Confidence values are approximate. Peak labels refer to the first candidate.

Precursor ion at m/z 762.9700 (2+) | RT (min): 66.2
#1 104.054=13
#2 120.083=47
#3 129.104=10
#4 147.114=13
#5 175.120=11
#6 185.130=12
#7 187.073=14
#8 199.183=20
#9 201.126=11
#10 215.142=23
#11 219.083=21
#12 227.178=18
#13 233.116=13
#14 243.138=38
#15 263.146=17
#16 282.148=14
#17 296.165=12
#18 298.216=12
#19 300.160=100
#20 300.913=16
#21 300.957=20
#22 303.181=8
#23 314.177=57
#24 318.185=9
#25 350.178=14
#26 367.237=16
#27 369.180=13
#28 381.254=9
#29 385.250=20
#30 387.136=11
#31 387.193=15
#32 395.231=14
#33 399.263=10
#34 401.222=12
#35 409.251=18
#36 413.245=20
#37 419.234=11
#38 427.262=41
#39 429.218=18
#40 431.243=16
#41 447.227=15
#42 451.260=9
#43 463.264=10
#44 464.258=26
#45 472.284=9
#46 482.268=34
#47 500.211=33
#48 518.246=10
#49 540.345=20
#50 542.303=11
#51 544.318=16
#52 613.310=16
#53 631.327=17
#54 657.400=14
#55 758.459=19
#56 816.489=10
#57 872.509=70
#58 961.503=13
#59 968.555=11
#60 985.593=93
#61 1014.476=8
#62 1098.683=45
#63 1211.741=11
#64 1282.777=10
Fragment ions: y1 at 175.120; y2 at 303.181; y3 at 431.243; y4 at 544.318; y5 at 657.400; y6 at 758.459; y7 at 872.509; y8 at 985.593; y9 at 1098.683; y10 at 1211.741; y11 at 1282.777; b2 at 243.138; b3 at 314.177; b4 at 427.262; b5 at 540.345; y8-NH3 at 968.555; b3-H2O at 296.165; b4-H2O at 409.251; a2 at 215.142; a4 at 399.263; int(LA) at 185.130; int(LI-CO) at 199.183; int(LI) at 227.178; int(LAL) at 298.216
Call: ELALIINTLLQQR, 99%
Modified residues: none | Elemental formula: C68H121N19O20 | Monoisotopic mass: 1523.9035 Da | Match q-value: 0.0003 | Organism: Brochothrix thermosphacta

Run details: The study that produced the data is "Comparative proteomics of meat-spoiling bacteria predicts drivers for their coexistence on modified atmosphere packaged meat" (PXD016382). Experimental condition: material: bacterial cells; medium: meat simulation medium; time: exponential growth phase. The protein sample was treated with trypsin for digestion. MS instrument: Q Exactive HF-X | fragmentation: HCD.